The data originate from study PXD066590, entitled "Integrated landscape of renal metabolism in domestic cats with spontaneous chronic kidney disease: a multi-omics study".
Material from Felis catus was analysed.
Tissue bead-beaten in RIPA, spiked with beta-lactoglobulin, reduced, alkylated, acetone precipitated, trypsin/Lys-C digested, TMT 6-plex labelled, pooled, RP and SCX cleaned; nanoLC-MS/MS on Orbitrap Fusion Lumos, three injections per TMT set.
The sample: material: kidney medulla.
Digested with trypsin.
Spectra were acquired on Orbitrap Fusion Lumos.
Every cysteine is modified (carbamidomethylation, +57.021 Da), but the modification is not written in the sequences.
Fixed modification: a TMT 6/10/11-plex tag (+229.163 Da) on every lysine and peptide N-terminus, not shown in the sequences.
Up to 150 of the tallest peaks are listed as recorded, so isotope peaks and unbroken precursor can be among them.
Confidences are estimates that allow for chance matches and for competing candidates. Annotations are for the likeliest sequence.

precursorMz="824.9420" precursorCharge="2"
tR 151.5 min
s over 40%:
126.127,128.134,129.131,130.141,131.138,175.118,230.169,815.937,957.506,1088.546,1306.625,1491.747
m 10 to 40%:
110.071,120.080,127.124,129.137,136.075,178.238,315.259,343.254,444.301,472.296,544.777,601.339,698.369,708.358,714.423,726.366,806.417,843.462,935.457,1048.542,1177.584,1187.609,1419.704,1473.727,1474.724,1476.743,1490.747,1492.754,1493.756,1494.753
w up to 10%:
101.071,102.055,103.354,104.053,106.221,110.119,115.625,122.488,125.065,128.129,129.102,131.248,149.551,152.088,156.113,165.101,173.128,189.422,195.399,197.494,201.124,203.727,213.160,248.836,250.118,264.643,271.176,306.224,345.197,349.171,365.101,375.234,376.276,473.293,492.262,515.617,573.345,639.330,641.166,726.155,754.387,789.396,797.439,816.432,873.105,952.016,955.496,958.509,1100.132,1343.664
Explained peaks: 230.169 (tag ion), 129.131 (tag reporter), 126.127 (tag reporter), 957.506 (b6), 131.138 (tag reporter), 130.141 (tag reporter), 128.134 (tag reporter), 815.937 (precursor-H2O++), 1088.546 (b7), 1306.625 (y11), 175.118 (y1), 843.462 (b5), 601.339 (b3), 1177.584 (y10), 1048.542 (y9), 343.254 (b1), 714.423 (b4), 472.296 (b2), 127.124 (tag reporter), 315.259 (a1), 1187.609 (b8), 806.417 (y7), 935.457 (y8), 444.301 (a2), 129.137 (tag reporter), 816.432 (precursor-H2O++ M+1), 1343.664 (b10-H2O), 573.345 (a3), 958.509 (b6 M+1), 104.053 (M immonium), 271.176 (y2-NH3), 375.234 (y3), 173.128 (int SL-CO), 789.396 (y7-NH3), 128.129 (tag reporter), 201.124 (int SL), 102.055 (E immonium)
Top candidate: LEELENMVSSLR - high
Mods: only the fixed ones; Elemental formula: C67[13C]4H122N17[15N]O24S; Share of listed intensity explained: 63%; Cleavages seen: 10 of 11; Protein: Tenascin C (TNC, A0ABI7X4E5); Location: 126-137; Species: Felis catus